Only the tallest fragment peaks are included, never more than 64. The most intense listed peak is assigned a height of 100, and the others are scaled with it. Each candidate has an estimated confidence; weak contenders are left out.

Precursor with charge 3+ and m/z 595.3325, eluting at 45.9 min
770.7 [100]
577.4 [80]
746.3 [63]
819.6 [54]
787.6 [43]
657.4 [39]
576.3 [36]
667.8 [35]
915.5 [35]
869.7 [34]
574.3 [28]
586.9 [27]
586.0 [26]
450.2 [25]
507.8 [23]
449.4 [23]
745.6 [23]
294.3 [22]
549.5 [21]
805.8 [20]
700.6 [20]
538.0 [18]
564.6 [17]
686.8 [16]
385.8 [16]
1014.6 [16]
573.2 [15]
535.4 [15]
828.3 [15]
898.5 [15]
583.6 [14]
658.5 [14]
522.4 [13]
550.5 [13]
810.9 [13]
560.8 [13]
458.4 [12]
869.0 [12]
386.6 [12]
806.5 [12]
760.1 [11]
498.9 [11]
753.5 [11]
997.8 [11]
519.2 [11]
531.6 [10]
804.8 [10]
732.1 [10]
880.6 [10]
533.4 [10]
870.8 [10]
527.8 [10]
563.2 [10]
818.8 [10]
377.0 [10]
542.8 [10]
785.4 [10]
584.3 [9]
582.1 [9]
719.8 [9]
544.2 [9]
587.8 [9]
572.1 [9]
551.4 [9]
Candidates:
1. RNN(+0.98)GTLLVQSLHGVFK	moderate, 80%
2. RN(+0.98)NGTLLVQSLHGVFK	very low, 15%
Same sequence; the site is what is uncertain.
Measured neutral mass: 1782.976 Da
Interpreted peaks (first sequence):
770.7 [100] (b7)
577.4 [80] (?)
746.3 [63] (b14²⁺)
819.6 [54] (b15²⁺)
787.6 [43] (y7)
657.4 [39] (b6)
576.3 [36] (?)
667.8 [35] (b12²⁺)
915.5 [35] (y8)
869.7 [34] (b8)
574.3 [28] (?)
586.9 [27] (?)
586.0 [26] (?)
450.2 [25] (y4)
507.8 [23] (y9²⁺)
449.4 [23] (?)
745.6 [23] (?)
294.3 [22] (y2)
549.5 [21] (?)
805.8 [20] (?)
700.6 [20] (y6)
538.0 [18] (?)
564.6 [17] (y10²⁺)
686.8 [16] (?)
385.8 [16] (?)
1014.6 [16] (y9)
573.2 [15] (?)
535.4 [15] (?)
828.3 [15] (?)
898.5 [15] (?)
583.6 [14] (?)
658.5 [14] (b6 13C)
522.4 [13] (?)
550.5 [13] (?)
810.9 [13] (?)
560.8 [13] (?)
458.4 [12] (y8²⁺)
869.0 [12] (?)
386.6 [12] (?)
806.5 [12] (?)
760.1 [11] (?)
498.9 [11] (?)
753.5 [11] (b7-NH3)
997.8 [11] (b9)
519.2 [11] (?)
531.6 [10] (?)
804.8 [10] (?)
732.1 [10] (?)
880.6 [10] (?)
533.4 [10] (?)
870.8 [10] (b8 13C)
527.8 [10] (?)
563.2 [10] (?)
818.8 [10] (?)
377.0 [10] (?)
542.8 [10] (b10²⁺)
785.4 [10] (?)
584.3 [9] (?)
582.1 [9] (?)
719.8 [9] (?)
544.2 [9] (b5)
587.8 [9] (?)
572.1 [9] (?)
551.4 [9] (?)

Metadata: Protein cleavage by trypsin. Which instrument and fragmentation? LTQ Orbitrap and CID. MS2 resolution: low (0.5 m/z tolerance).